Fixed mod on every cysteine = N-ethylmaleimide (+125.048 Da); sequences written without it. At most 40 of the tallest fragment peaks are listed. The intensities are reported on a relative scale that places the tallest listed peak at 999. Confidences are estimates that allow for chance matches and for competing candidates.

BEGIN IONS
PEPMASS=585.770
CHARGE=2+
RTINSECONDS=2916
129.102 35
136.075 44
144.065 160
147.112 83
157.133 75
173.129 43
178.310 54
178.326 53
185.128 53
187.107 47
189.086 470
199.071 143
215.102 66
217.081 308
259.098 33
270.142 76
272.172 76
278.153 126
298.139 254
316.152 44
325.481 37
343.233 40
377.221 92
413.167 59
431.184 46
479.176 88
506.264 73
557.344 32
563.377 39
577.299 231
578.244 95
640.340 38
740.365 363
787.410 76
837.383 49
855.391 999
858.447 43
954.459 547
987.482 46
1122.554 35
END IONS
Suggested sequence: DTVDYAEVMK, high, 99%
Modified residues: none
Elemental formula: C50H79N11O19S
Calculated mass: 1169.5274 Da
Backbone bonds with an ion: 8 of 9
Observed mass: 1169.525 Da
Order not shown by the fragments: D1-T2
Annotation:
129.102,y1-H2O
136.075,Y immonium
147.112,y1
187.107,int. VD-CO
189.086,a2
199.071,b2-H2O
215.102,int. VD
217.081,b2
278.153,y2
298.139,b3-H2O
316.152,b3
377.221,y3
413.167,b4-H2O
479.176,int. DYAE
506.264,y4
577.299,y5
740.365,y6
837.383,y7-H2O
855.391,y7
954.459,y8
Probably co-isolated: ALEAFHLDGAK (2+, m/z 586.31): b2 185.128, y6 640.340, y7 787.410, y8 858.447, y9 987.482

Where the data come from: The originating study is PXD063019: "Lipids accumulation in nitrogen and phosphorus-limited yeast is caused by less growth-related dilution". Organisms in this study: Yarrowia lipolytica and Rhodotorula toruloides. The sample: strain: IFO0880; material: cells; method: label-free data-dependent acquisition, Orbitrap Fusion Lumos. Enzymatic digestion was performed using trypsin. Note that fragmentation was by HCD.